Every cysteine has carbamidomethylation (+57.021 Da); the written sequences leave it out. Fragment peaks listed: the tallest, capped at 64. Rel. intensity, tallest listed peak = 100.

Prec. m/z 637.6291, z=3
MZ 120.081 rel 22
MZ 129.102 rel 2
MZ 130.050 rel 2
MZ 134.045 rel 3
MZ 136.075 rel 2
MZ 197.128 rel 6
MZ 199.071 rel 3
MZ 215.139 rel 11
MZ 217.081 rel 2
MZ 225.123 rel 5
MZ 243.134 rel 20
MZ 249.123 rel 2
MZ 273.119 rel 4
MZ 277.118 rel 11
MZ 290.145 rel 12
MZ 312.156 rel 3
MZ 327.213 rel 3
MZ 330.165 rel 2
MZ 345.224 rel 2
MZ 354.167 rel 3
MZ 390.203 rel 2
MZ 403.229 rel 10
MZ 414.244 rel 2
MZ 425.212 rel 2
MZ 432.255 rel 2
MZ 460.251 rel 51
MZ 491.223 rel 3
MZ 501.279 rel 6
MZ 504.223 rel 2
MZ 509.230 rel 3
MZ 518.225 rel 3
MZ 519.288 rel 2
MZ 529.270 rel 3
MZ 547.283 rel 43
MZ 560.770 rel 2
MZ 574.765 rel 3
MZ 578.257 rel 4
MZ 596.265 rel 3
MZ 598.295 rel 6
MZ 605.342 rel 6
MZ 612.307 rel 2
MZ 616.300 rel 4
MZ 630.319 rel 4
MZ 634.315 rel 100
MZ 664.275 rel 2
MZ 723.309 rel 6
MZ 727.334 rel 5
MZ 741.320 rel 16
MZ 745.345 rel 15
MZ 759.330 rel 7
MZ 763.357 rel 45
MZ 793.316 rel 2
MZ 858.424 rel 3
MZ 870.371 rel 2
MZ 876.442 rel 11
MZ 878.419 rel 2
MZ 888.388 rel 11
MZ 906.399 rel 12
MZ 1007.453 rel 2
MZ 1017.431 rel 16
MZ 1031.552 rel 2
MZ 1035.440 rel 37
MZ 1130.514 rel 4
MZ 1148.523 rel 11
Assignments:
120.081	Imm-F
134.045	y1+
136.075	Imm-Y
199.071	ES-H2O internal
215.139	a2+
217.081	ES internal
225.123	b2-H2O+
243.134	b2+
249.123	FE-CO internal
273.119	y2-NH3+
277.118	FE internal
290.145	y2+
312.156	LES-H2O internal
327.213	GLR internal
330.165	LES internal
354.167	b3-H2O+
390.203	FEL internal
403.229	y3+
414.244	SGLR internal
460.251	y4+
491.223	b4-H2O+
509.230	b4+
518.225	b8++
529.270	y5-H2O+
547.283	y5+
574.765	b9++
578.257	b5-H2O+
596.265	b5+
616.300	y6-H2O+
634.315	y6+
741.320	b6-H2O+
745.345	y7-H2O+
759.330	b6+
763.357	y7+
858.424	y8-H2O+
876.442	y8+
888.388	b7-H2O+
906.399	b7+
1017.431	b8-H2O+
1035.440	b8+
1130.514	b9-H2O+
1148.523	b9+
Putative peptide: ELEHSYFELESSGLRD (99%)
Molecular formula: C83H123N21O31 | Calculated mass: 1909.8694 Da | Precursor error: -2.0 ppm | Explained intensity: 89% | From protein: Protein kinase C-binding protein NELL1 (NELL1, Q92832) | Location: 108-123 | Organism: Homo sapiens | Observed mass: 1909.865 Da

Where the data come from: Material from Homo sapiens was analysed. Fragmentation method: HCD.